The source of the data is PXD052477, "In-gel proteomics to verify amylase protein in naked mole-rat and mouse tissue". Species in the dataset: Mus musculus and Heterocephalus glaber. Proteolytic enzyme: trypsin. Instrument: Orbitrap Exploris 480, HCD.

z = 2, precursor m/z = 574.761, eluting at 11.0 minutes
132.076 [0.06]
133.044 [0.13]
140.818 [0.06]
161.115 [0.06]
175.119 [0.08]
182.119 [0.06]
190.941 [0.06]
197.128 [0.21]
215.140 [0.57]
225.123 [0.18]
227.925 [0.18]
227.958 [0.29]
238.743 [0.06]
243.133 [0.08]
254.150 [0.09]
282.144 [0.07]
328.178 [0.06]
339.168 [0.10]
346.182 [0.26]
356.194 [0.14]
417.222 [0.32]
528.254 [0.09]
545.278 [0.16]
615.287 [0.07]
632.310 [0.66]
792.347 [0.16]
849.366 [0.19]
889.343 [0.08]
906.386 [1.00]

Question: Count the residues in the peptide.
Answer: Its length is 11 residues.

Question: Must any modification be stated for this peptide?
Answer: Yes, the peptide carries carbamidomethylation on C5.

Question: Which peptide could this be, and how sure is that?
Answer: ELGGC[+57.0215]SQAGNR, probability 99%

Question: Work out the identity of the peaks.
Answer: 175.119 [y(1) +R]; 346.182 [y(3) +GN]; 417.222 [y(4) +A]; 545.278 [y(5) +Q]; 632.310 [y(6) +S]; 792.347 [y(7) +C[+57.0215]]; 849.366 [y(8) +G]; 906.386 [y(9) +G]; 243.133 [b(2) +EL]; 528.254 [y(5)-NH3]; 615.287 [y(6)-NH3]; 225.123 [b(2)-H2O]; 282.144 [b(3)-H2O]; 339.168 [b(4)-H2O]; 215.140 [a(2)]; 133.044 [immonium C(cam)]

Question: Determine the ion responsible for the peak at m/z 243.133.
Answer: The ion b(2) gives the peak at m/z 243.133; it corresponds to the first 2 residues (EL), charge 1+.

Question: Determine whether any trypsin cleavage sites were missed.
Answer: No, none.